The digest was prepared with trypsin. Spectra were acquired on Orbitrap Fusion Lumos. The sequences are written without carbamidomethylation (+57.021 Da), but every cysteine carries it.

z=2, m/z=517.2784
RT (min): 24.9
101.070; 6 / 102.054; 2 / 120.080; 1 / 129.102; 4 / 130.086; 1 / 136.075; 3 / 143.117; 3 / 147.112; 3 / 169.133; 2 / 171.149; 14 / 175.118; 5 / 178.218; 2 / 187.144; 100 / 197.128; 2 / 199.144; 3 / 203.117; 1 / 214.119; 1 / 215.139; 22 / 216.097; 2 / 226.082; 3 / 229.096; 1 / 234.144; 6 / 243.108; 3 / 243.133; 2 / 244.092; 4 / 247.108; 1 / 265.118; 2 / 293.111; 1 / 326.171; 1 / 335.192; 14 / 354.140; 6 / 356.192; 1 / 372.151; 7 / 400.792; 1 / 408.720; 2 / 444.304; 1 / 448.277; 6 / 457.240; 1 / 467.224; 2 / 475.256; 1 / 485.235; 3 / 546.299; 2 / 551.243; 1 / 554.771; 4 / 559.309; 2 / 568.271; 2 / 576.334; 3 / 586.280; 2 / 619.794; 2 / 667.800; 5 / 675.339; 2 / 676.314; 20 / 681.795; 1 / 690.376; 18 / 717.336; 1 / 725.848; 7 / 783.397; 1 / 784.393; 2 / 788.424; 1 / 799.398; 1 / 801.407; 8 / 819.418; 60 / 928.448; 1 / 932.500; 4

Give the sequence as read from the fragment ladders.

The neutral mass calculated from the precursor m/z 517.2784 and charge 2+ is 1032.542 Da.

y ladder, starting at 19.018 for water plus a proton, read from the C-terminus:
y1 147.112: +128.094 = K
y2 234.144: +87.032 = S
y3 335.192: +101.048 = T
y4 448.277: +113.085 = L/I
y5 576.334: +128.057 = Q
y6 690.376: +114.042 = N
y7 819.418: +129.042 = E
y8 932.500: +113.082 = L/I
Mass difference, last y ion to MH+: 101.05 = T

b series, read from the N-terminus, starting from a proton (1.007):
b2 215.139: +214.132 = maybe L/I + T; order not shown
b(n) 586.280: +371.141 = a gap (residues unknown)

The peptide assignment is TLENQITSK, for which the calculated mass is 1032.545 Da. The masses do not tell L from I, so that choice is not read from the ladders.

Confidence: almost certain, 99%
Identified fragments: imm(Q) at 101.070, imm(E) at 102.054, y1-H2O at 129.102, y1-NH3 at 130.086, y1 at 147.112, a2 at 187.144, b2-H2O at 197.128, b2 at 215.139, int. EN-CO at 216.097, int. EN-H2O at 226.082, y2 at 234.144, int. NQ at 243.108, int. LE at 243.133, int. EN at 244.092, b3-H2O at 326.171, y3 at 335.192, int. ENQ-H2O at 354.140, int. NQI at 356.192, int. ENQ at 372.151, y4 at 448.277, int. NQIT at 457.240, int. LENQ at 485.235, y5-NH3 at 559.309, b5-H2O at 568.271, y5 at 576.334, b5 at 586.280, y6 at 690.376, y7-H2O at 801.407, y7 at 819.418, y8 at 932.500